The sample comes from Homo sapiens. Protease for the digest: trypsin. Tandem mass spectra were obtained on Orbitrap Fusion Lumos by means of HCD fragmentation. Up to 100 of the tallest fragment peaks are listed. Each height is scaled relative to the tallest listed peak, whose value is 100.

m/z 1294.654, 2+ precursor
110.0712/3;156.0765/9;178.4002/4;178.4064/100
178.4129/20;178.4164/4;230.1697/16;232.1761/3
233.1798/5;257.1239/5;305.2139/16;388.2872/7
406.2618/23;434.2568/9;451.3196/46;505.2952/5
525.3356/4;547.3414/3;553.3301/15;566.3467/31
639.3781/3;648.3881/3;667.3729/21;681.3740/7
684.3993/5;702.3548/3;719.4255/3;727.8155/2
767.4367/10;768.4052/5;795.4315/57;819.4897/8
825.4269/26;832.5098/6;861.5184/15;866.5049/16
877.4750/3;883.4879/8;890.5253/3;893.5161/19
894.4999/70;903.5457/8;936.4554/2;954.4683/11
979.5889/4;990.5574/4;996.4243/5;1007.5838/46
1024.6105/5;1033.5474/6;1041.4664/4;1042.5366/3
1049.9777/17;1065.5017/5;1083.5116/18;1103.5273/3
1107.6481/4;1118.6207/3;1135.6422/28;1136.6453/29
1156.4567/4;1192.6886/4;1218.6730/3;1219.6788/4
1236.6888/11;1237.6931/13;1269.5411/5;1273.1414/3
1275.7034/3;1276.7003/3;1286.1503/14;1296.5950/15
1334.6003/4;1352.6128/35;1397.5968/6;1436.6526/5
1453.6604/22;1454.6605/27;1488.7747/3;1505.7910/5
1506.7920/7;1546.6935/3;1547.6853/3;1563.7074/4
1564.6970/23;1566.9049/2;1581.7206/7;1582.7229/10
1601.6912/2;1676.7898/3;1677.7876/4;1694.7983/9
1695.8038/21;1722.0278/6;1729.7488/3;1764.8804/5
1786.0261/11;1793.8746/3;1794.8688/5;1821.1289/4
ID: (tmtpro)-TFNQVIQTGPDEEGSDDK(tmtpro) [high, 99%]
Modifications: a TMTpro tag on the N-terminus and a TMTpro tag on K18
Chemical formula: C98[13C]14H176N24[15N]4O41
Calculated monoisotopic mass: 2587.2899 Da
Explained intensity: 62%
Bond coverage: 15 of 17
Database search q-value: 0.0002
Source protein: Importin-7 (IPO7, O95373)
Location: 587-604
Protein's organism: Homo sapiens
Neutral mass: 2587.293 Da
Cleavage: one end was not made by the enzyme
Residues whose order the peaks leave open: G9-D11
Interpreted peaks:
305.2139  cleaved tag
406.2618  b1
451.3196  y1
525.3356  a2
553.3301  b2
566.3467  y2
639.3781  a3
667.3729  b3
681.3740  y3
767.4367  a4
768.4052  y4
795.4315  b4
825.4269  y5
866.5049  a5
877.4750  b5-NH3
894.4999  b5
936.4554  y6-H2O
954.4683  y6
979.5889  a6
990.5574  b6-NH3
1007.5838  b6
1065.5017  y7-H2O
1083.5116  y7
1107.6481  a7
1118.6207  b7-NH3
1135.6422  b7
1136.6453  b7 iso1
1218.6730  b8-H2O
1219.6788  b8-H2O iso1
1236.6888  b8
1237.6931  b8 iso1
1275.7034  b9-H2O
1276.7003  b9-H2O iso1
1334.6003  y10-H2O
1352.6128  y10
1453.6604  y11
1454.6605  y11 iso1
1488.7747  b11-NH3
1505.7910  b11
1506.7920  b11 iso1
1563.7074  y12-H2O
1564.6970  y12-NH3
1581.7206  y12
1582.7229  y12 iso1
1676.7898  y13-H2O
1677.7876  y13-NH3
1694.7983  y13
1793.8746  y14
1794.8688  y14 iso1